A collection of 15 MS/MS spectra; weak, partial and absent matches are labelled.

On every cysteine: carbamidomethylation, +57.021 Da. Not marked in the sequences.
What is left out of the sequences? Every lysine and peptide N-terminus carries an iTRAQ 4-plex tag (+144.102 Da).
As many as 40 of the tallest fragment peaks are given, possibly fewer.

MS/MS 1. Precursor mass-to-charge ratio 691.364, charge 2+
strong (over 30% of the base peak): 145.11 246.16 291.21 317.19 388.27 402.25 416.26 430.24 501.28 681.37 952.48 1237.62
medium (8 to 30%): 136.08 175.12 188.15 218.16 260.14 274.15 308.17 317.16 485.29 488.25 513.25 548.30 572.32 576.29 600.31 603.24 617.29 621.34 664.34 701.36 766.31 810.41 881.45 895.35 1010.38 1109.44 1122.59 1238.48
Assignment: unassigned

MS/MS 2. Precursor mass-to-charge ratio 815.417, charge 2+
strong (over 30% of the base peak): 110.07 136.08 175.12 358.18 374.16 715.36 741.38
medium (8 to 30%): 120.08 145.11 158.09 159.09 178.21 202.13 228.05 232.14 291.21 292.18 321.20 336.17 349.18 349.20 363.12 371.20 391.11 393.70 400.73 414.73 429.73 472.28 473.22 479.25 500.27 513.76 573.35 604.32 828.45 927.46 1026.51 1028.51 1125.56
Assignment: unidentified

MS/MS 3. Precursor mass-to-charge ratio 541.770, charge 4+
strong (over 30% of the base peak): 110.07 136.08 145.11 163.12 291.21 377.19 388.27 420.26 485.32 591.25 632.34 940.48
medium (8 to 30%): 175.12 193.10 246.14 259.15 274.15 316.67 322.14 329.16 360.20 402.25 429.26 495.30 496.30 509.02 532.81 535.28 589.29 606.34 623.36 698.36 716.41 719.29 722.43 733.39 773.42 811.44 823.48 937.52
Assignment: unidentified

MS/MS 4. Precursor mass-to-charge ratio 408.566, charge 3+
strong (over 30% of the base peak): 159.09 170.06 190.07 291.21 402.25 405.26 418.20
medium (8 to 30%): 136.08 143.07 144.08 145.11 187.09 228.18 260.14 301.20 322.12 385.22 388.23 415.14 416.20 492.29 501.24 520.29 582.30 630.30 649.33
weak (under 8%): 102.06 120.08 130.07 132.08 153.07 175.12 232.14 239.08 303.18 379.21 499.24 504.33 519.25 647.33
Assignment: DFLEAVNK
Posterior probability: 0.90
Elemental formula: C50[13C]6H90N12[15N]2O16
Bonds covered: 6 of 7
Source protein: 26S proteasome regulatory subunit 7 (Psmc2, P46471)
Identified fragments: 102.06 Imm-E; 120.08 Imm-F; 145.11 tag ion; 232.14 a1; 260.14 b1; 291.21 y1; 379.21 a2; 388.23 y2-NH3; 405.26 y2; 492.29 a3; 504.33 y3; 520.29 b3; 649.33 b4

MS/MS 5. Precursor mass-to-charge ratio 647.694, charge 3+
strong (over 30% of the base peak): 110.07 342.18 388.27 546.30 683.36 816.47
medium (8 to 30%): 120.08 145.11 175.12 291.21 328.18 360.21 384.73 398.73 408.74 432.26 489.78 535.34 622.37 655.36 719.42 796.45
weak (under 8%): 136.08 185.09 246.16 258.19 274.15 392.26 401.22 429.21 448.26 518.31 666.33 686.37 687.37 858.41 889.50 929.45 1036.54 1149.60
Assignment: unassigned

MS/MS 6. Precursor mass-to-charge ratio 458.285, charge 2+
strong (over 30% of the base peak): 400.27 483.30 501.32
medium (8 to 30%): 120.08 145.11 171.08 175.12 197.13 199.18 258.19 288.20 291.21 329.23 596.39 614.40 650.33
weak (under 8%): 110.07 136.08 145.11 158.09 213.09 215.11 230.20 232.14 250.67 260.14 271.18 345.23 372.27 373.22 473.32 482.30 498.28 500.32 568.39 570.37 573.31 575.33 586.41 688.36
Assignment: not identified

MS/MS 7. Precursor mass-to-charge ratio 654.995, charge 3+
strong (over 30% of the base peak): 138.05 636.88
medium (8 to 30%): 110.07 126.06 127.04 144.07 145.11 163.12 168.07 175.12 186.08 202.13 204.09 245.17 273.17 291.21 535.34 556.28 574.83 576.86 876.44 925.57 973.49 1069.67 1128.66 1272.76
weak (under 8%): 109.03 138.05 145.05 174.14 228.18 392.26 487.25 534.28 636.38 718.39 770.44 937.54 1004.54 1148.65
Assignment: not identified

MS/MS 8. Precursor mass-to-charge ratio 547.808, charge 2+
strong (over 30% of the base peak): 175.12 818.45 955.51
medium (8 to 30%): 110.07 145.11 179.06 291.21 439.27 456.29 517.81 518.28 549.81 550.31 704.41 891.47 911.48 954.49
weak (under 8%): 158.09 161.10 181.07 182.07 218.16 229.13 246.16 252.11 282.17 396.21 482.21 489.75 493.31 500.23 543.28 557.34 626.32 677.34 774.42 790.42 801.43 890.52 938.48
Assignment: unidentified

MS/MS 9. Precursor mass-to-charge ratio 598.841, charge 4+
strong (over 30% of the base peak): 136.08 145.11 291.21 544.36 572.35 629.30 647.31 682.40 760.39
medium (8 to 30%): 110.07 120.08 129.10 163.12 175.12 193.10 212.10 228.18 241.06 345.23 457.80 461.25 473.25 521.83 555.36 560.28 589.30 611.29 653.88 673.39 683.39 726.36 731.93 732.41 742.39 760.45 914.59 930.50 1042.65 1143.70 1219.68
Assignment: unidentified

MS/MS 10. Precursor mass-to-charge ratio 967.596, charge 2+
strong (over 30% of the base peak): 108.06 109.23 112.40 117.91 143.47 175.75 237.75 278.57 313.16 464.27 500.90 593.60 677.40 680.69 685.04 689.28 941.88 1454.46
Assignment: no peptide assigned

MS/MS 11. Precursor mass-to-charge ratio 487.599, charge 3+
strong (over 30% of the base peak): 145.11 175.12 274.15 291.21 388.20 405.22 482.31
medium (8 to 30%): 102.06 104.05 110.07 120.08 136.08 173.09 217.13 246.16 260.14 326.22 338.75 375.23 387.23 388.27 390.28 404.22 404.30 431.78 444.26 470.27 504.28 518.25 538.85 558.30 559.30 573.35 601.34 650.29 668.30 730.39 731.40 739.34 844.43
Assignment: not identified

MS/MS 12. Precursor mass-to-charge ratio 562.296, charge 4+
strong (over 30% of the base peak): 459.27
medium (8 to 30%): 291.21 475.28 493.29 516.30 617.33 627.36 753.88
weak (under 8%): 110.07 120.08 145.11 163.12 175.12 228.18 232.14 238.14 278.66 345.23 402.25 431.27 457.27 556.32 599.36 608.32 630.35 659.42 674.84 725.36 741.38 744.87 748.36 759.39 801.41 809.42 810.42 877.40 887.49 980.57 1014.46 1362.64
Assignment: no confident match

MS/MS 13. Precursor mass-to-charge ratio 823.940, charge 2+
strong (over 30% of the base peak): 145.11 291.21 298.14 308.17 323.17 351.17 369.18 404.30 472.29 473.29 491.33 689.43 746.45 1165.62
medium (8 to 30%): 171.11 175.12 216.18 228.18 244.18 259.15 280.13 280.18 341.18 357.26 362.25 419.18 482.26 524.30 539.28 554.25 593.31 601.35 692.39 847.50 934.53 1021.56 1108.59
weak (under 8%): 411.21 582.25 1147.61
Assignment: no confident match

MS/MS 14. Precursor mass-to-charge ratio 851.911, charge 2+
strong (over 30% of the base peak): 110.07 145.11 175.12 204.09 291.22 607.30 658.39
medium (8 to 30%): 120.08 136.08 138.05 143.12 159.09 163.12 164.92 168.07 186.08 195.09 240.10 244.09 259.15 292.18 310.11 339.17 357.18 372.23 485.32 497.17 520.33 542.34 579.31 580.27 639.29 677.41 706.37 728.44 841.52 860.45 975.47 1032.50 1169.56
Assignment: no peptide assigned

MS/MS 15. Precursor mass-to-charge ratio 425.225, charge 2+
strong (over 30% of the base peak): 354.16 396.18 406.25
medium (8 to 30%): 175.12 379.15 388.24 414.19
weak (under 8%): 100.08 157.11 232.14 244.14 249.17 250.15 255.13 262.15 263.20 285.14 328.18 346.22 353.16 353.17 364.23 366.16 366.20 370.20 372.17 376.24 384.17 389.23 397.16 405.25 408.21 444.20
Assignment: not identified

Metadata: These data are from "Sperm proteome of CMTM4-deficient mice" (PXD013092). Sampled organism(s): Mus musculus. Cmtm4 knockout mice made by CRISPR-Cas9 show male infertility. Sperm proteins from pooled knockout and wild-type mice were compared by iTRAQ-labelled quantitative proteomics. Sample conditions: material: sperm; itraq mix: Cmtm4 knockout and wild type. Proteolysis was carried out with trypsin. MS/MS acquired on Q Exactive.